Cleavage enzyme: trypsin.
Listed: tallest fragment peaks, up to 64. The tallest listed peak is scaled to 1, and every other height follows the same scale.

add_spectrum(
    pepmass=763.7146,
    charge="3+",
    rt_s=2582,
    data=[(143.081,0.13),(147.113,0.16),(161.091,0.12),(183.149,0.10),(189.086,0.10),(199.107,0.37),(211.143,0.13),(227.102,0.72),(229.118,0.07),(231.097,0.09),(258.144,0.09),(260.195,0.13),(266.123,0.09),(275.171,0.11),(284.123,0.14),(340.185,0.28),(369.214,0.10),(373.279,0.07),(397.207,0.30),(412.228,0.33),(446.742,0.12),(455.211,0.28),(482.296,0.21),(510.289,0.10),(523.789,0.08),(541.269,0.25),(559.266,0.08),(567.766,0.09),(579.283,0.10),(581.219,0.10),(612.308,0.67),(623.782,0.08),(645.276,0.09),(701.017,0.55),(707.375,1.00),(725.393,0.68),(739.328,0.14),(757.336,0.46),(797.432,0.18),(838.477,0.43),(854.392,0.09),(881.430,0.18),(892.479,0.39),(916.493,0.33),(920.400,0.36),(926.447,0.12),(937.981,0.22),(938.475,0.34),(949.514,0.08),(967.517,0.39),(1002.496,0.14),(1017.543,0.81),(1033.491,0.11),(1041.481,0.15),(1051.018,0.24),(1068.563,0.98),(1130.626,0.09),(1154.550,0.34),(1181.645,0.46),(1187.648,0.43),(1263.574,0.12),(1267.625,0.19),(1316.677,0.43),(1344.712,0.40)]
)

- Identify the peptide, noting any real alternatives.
  1. STPEIDSSQYLTELLAEHQK (confidence 99%)

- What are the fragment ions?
  147.113 y1; 161.091 a2; 189.086 b2; 199.107 internal TP; 227.102 internal PE; 229.118 internal ID; 231.097 internal TE; 258.144 a3; 266.123 internal HQ; 275.171 y2; 340.185 internal PEI; 412.228 y3; 455.211 internal PEID; 541.269 y4; 612.308 y5; 701.017 y18^3+; 707.375 y6-18; 725.393 y6; 838.477 y7; 881.430 y15^2+; 937.981 y16^2+; 938.475 y16^2+ 13C; 949.514 y8-18; 967.517 y8; 1002.496 y17^2+; 1051.018 y18^2+; 1068.563 y9; 1181.645 y10; 1344.712 y11